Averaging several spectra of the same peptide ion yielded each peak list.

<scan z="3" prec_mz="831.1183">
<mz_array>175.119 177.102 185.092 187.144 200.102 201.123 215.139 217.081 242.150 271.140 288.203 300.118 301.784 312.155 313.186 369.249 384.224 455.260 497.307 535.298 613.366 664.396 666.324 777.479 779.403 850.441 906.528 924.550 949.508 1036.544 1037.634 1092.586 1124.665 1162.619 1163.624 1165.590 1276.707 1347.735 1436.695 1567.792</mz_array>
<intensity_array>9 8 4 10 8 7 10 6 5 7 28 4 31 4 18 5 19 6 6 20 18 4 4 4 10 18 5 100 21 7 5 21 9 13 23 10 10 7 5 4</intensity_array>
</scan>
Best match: RPPEDAIAVSETTSLPTLPLDLR
P(correct): 0.99
PTMs: none
Elemental formula: C109H183N29O37
Theoretical neutral mass: 2490.3330 Da
Explained intensity: 55%
Protein: Psp operon transcriptional activator (pspF, P37344)
Protein's organism: Escherichia coli
Order taken from the database: R1-A6, P16-L18, P19-D21
What each peak is: 175.119 y(1), 187.144 int(TL-28), 201.123 int(SL), 215.139 int(TL), 217.081 int(SE), 288.203 y(2), 613.366 y(5), 666.324 b(6), 779.403 b(7), 850.441 b(8), 924.550 y(8), 949.508 b(9), 1036.544 b(10), 1037.634 y(9), 1124.665 y(10), 1165.590 b(11), 1436.695 b(14)-18, 1567.792 b(15)

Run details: Organism(s): Escherichia coli. Precursors were fragmented using HCD.